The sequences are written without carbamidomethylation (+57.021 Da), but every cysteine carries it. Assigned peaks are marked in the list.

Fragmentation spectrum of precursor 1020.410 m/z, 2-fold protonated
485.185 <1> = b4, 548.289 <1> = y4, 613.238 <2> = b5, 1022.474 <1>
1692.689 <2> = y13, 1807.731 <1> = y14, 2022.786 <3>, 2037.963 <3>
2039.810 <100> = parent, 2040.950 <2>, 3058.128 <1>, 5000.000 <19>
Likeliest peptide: TMDHQCGEMICELMER
Estimated confidence: 90%
Other candidates: none close
Modifications: only the fixed ones | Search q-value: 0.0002 | Stretches of unproven order: T1-M2, C6-E12, L13-R16

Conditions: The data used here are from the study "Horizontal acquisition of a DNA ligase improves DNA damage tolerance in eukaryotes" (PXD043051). Sample organism: Adineta vaga. The sample: material: whole animal soluble protein extract. The proteins underwent trypsin digestion. Instrument = timsTOF Pro.